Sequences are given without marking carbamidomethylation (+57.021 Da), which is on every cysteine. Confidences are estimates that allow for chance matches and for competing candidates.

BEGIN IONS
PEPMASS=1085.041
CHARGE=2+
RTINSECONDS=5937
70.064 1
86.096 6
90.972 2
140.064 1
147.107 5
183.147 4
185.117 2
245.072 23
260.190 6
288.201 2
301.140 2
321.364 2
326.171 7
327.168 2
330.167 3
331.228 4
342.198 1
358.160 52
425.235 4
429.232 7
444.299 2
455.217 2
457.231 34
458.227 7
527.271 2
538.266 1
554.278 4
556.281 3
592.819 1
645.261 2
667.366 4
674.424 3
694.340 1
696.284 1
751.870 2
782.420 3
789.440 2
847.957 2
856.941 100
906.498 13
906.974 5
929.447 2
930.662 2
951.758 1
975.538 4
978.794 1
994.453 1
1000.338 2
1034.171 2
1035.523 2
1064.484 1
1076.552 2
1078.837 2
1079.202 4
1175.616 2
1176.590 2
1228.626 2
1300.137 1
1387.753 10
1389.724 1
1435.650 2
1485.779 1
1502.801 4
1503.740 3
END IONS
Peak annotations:
ion	m/z
y3	331.228
y7	789.440
y11	1175.616
y13^2+	694.340
y14^2+	751.870
y16^2+	856.941
b2	245.072
b3	358.160
b4	457.231
b5	554.278
b6	667.366
b11-H2O	1176.590
a3	330.167
a4	429.232
p-NH3^2+	1076.552
internal PID	326.171
P immonium	70.064
L/I immonium	86.096
Best hit: DEIVPIDPDSIADDTELALK
Probability: 0.90
Modifications: none
Theoretical neutral mass: 2168.0736 Da
Explained intensity: 66%
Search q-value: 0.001
Stretches of unproven order: D1-E2, P8-D9, S10-D13, D14-L17, A18-K20

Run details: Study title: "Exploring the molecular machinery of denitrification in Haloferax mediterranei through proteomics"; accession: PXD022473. Organism of origin: Haloferax mediterranei ATCC 33500. Recorded for this sample: strain: R-4 (ATCC 33500); material: membrane fraction (detergent micelles); genotype: wild type; treatment: anaerobic with 50 mM nitrate (denitrifying); time: 6 days anaerobic incubation; medium: 20% salt water with 0.5% yeast extract; extract: Triton X-100 solubilised membrane proteins; method: reversed-phase peptide LC, positive ESI QTOF, Auto MS/MS. The digesting enzyme was trypsin. Fragmentation was carried out by CID.